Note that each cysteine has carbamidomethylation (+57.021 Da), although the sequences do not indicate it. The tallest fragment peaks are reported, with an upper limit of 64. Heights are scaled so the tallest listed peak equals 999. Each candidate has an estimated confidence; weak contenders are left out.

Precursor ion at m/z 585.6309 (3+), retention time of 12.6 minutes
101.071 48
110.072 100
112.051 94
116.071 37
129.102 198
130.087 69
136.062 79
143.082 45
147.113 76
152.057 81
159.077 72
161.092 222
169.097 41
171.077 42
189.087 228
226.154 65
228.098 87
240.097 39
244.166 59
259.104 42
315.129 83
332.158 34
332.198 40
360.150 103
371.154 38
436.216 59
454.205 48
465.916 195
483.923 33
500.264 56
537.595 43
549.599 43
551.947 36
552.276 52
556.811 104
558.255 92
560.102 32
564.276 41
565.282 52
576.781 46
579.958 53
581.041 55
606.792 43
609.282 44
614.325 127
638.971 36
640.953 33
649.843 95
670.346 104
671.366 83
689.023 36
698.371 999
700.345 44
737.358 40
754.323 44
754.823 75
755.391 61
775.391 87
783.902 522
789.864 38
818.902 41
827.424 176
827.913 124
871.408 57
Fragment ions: 129.10 y1-H2O+ | 130.09 y1-NH3+ | 147.11 y1+ | 159.08 int SA | 161.09 a2+ | 169.10 int PA | 171.08 b2-H2O+ | 189.09 b2+ | 226.15 y2-H2O+ | 228.10 b3-H2O+ | 244.17 y2+ | 259.10 int SGN | 332.16 a4+ | 360.15 b4+ | 371.15 int PAN(deam)S | 551.95 y18+++ | 552.28 y18+++ 13C | 556.81 y12++ | 579.96 precursor-NH3+++ | 614.33 y13++ | 649.84 y14++ | 670.35 y8+ | 698.37 y15++ | 755.39 y16++ | 775.39 y17-NH3++ | 783.90 y17++ | 818.90 y18-NH3++ | 827.42 y18++
Peptide call: TSGNPAN(deam)SARKPGSAGGPK (prob. 98%)
Modified residues: deamidation on N7 | Formula: C71H119N25O27 | Monoisotopic mass: 1753.8707 Da | Intensity explained: 64% | Bond coverage: 10 of 18 | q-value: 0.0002 | Species: Homo sapiens | Measured neutral mass: 1753.871 Da | Order not shown by the fragments: S8-K11, P12-G17

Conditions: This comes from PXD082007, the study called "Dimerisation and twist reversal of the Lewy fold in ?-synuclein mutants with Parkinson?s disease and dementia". The sample material stems from Homo sapiens. Experimental condition: material: brain; extract: sarkosyl-insoluble fraction; clinical group: Parkinson's disease; method: label-free LC-MS/MS, Q Exactive Plus. The peptides come from proteins digested with trypsin. Fragment ions were generated by HCD.